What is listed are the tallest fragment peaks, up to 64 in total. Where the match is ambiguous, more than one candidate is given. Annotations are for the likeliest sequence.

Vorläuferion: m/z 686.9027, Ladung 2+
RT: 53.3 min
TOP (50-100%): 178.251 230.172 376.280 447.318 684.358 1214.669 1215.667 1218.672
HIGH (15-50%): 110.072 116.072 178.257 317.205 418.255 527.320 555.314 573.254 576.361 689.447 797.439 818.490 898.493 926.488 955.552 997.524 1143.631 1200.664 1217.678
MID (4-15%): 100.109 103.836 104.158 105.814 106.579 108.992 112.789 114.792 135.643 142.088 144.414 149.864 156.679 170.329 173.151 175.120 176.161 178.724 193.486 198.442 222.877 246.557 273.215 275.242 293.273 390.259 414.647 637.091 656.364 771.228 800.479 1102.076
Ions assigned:
376.280	y1 +K(+229.16)
447.318	y2 +A
576.361	y3 +E
689.447	y4 +L
818.490	y5 +E
955.552	y6 +H
317.205	b1 +(+229.16)-S
418.255	b2 +T
555.314	b3 +H
684.358	b4 +E
797.439	b5 +L
926.488	b6 +E
997.524	b7 +A
800.479	y5-H2O
390.259	a2
527.320	a3
656.364	a4
898.493	a6
110.072	H immonium
230.172	cleaved tag
Sequence: (+229.16)-STHELEAK(+229.16) (confidence 99%)
Modifications: a TMT 6/10/11-plex tag on the N-terminus and a TMT 6/10/11-plex tag on K8
Formula: C54[13C]8H103N13[15N]2O19
Calculated mass: 1371.7764 Da
Precursor mass error: +10.5 ppm
Intensity explained: 51%
Bond coverage: 7 of 7
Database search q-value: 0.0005
Protein match: Ppx/GppA phosphatase (Dhaf_2105, B8FS03)
Taxon: Desulfitobacterium hafniense
Order not fixed by the main ion series: none

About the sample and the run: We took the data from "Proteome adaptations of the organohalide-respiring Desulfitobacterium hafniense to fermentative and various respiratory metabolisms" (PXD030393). The sample was prepared from Desulfitobacterium hafniense DCB-2. Recorded for this sample: strain: DCB-2; material: cells; extract: OFF-Gel peptide fraction; fraction: 05. Digestion protease: trypsin. Fragmentation by HCD; spectra measured on Orbitrap Fusion Lumos.